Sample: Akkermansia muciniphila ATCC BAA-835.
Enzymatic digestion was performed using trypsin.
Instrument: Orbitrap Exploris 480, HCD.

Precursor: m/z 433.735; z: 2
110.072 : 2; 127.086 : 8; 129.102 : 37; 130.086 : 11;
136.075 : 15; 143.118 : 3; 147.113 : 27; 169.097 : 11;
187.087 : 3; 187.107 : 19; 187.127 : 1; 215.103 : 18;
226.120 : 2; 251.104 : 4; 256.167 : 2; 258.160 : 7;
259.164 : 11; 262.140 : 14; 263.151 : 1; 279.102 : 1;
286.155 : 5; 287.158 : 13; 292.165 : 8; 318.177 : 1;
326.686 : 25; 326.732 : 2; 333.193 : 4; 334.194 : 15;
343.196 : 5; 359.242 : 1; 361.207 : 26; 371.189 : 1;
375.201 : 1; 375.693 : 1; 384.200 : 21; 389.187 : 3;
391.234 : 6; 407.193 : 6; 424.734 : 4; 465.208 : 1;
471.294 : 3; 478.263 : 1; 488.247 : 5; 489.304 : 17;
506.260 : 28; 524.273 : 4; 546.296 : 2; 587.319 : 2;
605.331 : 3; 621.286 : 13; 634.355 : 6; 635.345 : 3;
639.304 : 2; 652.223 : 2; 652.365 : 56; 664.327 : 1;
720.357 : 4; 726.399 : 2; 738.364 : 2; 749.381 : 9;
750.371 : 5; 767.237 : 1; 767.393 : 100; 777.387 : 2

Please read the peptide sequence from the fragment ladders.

The precursor has m/z 433.735 and charge 2+, which gives a neutral mass of 865.455 Da.

Series: y; read from: C-terminus; start: water plus a proton (19.018):
y1 147.113: +128.095 = K
y2 262.140: +115.027 = D
y3 361.207: +99.067 = V
y4 489.304: +128.097 = K
y5 652.365: +163.061 = Y
y6 767.393: +115.028 = D
Spacing between the final y ion and MH+: 99.07 = V

With a proton (1.007) as the starting point, the b ladder from the N-terminus reads:
b2 215.103: +214.096 = a gap consistent with D + V
b4 506.260: +291.157 = a gap consistent with K + Y
b5 605.331: +99.071 = V
b6 720.357: +115.026 = D
Gap from the last b ion to MH+ - H2O: 128.10 = K

matched_peptide = VDYKVDK; calculated_mass = 865.455 Da.

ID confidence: 0.99
Interpreted peaks:
129.102 → y1-H2O
130.086 → y1-NH3
136.075 → immonium Y
147.113 → y1
187.107 → a2
215.103 → b2
262.140 → y2
292.165 → int(YK)
318.177 → y5-NH3++
326.686 → y5++
343.196 → y3-H2O
361.207 → y3
384.200 → y6++
391.234 → int(YKV)
407.193 → int(DYK)
424.734 → prec-H2O++
471.294 → y4-H2O
478.263 → a4
488.247 → b4-H2O
489.304 → y4
506.260 → b4
587.319 → b5-H2O
605.331 → b5
634.355 → y5-H2O
635.345 → y5-NH3
652.365 → y5
720.357 → b6
749.381 → y6-H2O
750.371 → y6-NH3
767.393 → y6